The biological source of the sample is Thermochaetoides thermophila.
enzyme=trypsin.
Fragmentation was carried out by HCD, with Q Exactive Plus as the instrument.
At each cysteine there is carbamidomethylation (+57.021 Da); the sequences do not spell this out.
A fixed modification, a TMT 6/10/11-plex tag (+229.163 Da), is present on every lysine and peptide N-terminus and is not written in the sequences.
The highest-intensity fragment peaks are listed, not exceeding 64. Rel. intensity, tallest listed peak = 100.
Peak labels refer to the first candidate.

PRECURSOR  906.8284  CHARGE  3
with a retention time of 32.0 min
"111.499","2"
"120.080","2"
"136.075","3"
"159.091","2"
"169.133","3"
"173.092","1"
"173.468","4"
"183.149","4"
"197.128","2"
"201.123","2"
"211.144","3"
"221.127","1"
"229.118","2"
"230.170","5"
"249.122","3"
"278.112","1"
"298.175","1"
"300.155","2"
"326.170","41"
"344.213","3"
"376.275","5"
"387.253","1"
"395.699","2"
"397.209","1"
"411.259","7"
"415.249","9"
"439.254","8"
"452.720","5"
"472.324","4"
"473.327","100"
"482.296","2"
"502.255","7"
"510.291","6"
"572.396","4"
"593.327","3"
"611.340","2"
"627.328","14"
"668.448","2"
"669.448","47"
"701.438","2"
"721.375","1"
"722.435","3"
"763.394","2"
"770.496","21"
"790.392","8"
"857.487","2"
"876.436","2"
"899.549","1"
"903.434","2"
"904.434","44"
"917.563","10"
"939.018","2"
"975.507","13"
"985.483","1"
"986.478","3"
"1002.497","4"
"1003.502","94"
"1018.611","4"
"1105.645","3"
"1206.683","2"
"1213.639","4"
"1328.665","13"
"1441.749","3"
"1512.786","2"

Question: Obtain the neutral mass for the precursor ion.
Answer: Result 2717.463 Da; calc: (m/z − 1.00728) × 3.

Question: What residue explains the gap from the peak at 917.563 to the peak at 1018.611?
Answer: The difference is 101.048, which corresponds to threonine (T), residue mass 101.048.

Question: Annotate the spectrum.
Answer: 376.275 y1 +K; 473.327 y2 +P; 572.396 y3 +V; 669.448 y4 +P; 770.496 y5 +T; 917.563 y6 +F; 1018.611 y7 +T; 1105.645 y8 +S; 1206.683 y9 +T; 344.213 b1 +N; 415.249 b2 +A; 627.328 b4 +PD; 790.392 b5 +Y; 904.434 b6 +N; 1003.502 b7 +V; 1213.639 b9 +PI; 1328.665 b10 +D; 1441.749 b11 +I; 1512.786 b12 +A; 899.549 y6-H2O; 985.483 b7-H2O; 986.478 b7-NH3; 387.253 a2; 876.436 a6; 975.507 a7; 169.133 int(VP-CO); 173.092 int(AT); 183.149 int(PI-CO); 197.128 int(VP); 201.123 int(ID-CO); 211.144 int(PI); 221.127 int(TF-CO); 229.118 int(ID); 249.122 int(TF); 278.112 int(YN); 298.175 int(TPV); 300.155 int(DIA); 326.170 int(PID); 439.254 int(PIDI); 510.291 int(PIDIA); 611.340 int(PIDIAT); 120.080 immonium F; 136.075 immonium Y; 230.170 whole tag

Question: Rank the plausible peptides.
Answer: {"NAPDYNVPIDIATSTFTPVPK": "very high, 99%"}

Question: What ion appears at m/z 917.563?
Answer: Ion: y6. m/z: 917.563. Corresponds to the last 6 residues (FTPVPK), charge 1+.

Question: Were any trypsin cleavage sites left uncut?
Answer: None present.

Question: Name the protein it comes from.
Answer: NADH dehydrogenase [ubiquinone] iron-sulfur protein 4, mitochondrial (CTHT_0039340, G0S3Y7, Chaetomium thermophilum), residues 59 to 79.